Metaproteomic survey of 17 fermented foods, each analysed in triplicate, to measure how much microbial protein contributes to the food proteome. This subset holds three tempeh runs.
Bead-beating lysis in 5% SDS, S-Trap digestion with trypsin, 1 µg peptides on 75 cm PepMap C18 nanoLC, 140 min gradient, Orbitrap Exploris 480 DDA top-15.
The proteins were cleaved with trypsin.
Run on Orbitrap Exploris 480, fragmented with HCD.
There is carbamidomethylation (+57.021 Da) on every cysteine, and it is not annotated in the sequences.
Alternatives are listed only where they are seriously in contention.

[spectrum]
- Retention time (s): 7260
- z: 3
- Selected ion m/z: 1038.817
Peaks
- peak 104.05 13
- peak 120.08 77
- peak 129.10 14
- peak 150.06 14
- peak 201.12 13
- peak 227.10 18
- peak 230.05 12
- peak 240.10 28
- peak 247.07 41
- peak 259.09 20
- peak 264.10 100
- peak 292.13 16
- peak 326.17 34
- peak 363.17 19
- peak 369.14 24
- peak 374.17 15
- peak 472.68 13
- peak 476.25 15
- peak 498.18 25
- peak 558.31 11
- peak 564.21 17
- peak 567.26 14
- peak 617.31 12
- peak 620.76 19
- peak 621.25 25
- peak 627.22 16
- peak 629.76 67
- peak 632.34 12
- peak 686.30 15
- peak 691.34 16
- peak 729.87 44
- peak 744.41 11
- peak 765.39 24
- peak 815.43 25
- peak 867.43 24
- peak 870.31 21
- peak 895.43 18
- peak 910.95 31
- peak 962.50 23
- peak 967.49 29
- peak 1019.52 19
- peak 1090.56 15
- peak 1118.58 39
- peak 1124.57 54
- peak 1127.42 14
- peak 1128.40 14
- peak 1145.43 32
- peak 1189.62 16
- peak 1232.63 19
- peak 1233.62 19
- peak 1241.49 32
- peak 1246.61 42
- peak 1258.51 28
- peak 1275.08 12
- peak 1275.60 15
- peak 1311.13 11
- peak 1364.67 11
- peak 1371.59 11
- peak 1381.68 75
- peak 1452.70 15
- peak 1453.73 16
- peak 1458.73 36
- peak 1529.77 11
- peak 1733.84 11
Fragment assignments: 150.06 is y1, 264.10 is y2, 363.17 is y3, 567.26 is y5, 895.43 is y8, 1381.68 is y12, 691.34 is y12^2+, 1452.70 is y13, 1145.43 is b10, 1258.51 is b11, 1371.59 is b12, 247.07 is y2-17, 1364.67 is y12-17, 240.10 is b2-17, 369.14 is b3-17, 498.18 is b4-17, 627.22 is b5-17, 870.31 is b7-17, 1127.42 is b10-18, 1128.40 is b10-17, 1241.49 is b11-17, 201.12 is internal-LS, 227.10 is internal-PE, 259.09 is internal-EE, 292.13 is internal-SGF, 374.17 is internal-PEF, 476.25 is internal-KEAF, 104.05 is Imm-M, 120.08 is Imm-F
Top hit: QQEEENEGSNILSGFAPEFLKEAFGVNM
Reliability: high, 90%
Close rivals: n/a
Modified residues: none
Theoretical neutral mass: 3113.4288 Da
Share of listed intensity explained: 49%
Precursor neutral mass: 3113.429 Da
Peptide ends: one end was not made by the enzyme
Order not fixed by the main ion series: Q1-N10, S13-F15, P17-L20, K21-A23, F24-G25